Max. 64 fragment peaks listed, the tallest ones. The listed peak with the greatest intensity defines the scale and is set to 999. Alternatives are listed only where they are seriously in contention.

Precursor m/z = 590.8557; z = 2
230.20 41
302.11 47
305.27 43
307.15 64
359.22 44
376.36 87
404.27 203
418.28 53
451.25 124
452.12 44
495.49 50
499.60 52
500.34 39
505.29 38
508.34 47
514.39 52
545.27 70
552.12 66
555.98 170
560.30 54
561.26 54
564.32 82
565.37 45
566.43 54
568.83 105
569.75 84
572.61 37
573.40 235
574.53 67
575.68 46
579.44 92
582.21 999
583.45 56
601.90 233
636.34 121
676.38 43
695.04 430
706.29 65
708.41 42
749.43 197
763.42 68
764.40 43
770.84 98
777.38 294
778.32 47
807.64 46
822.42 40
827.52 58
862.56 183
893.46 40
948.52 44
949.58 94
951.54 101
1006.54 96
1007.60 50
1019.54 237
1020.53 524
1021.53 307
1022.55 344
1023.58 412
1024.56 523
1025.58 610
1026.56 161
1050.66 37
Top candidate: [TMTpro]-VTMLISGR [99%]
Elemental formula: C45[13C]7H94N12[15N]2O14S | Calculated mass: 1179.6970 Da | Precursor error: -0.1 ppm | Intensity explained: 29% | Bonds covered: 7 of 7 | Observed mass: 1179.697 Da
Peaks accounted for:
230.20 41 none
302.11 47 y3-NH3
305.27 43 none
307.15 64 none
359.22 44 none
376.36 87 a1
404.27 203 b1
418.28 53 none
451.25 124 none
452.12 44 none
495.49 50 none
499.60 52 none
500.34 39 none
505.29 38 b2
508.34 47 none
514.39 52 none
545.27 70 y5
552.12 66 none
555.98 170 none
560.30 54 none
561.26 54 none
564.32 82 none
565.37 45 none
566.43 54 none
568.83 105 none
569.75 84 none
572.61 37 none
573.40 235 none
574.53 67 none
575.68 46 none
579.44 92 none
582.21 999 parent-H2O(2+)
583.45 56 none
601.90 233 none
636.34 121 b3
676.38 43 y6
695.04 430 none
706.29 65 none
708.41 42 none
749.43 197 b4
763.42 68 none
764.40 43 none
770.84 98 none
777.38 294 y7
778.32 47 y7 13C
807.64 46 none
822.42 40 none
827.52 58 none
862.56 183 b5
893.46 40 none
948.52 44 none
949.58 94 b6
951.54 101 none
1006.54 96 b7
1007.60 50 b7 13C
1019.54 237 none
1020.53 524 none
1021.53 307 none
1022.55 344 none
1023.58 412 none
1024.56 523 none
1025.58 610 none
1026.56 161 none
1050.66 37 none

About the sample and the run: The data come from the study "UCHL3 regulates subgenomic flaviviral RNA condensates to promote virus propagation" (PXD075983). The sample was obtained from Homo sapiens. The study asks which host proteins associate with Zika virus subgenomic flaviviral RNA (sfRNA) during infection. HEK293 cells expressing a BoxB-tagged sfRNA or a control RNA motif together with the BASU biotin ligase were infected with Zika virus or mock-infected, and biotinylated proteins were captured on streptavidin and quantified by isobaric-labelled LC-MS/MS. Sample details: strain: HEK293; material: streptavidin pulldown of cell lysate; extract: biotinylated proteins (BASU proximity labelling, streptavidin enrichment); mixed conditions: ZIKV sfRNA-BoxB or control RNA motif, Zika virus or mock infection. Enzyme used for proteolysis: trypsin. Instrument = Q Exactive HF; fragmentation = CID. Fragment m/z values are accurate only to about 0.5.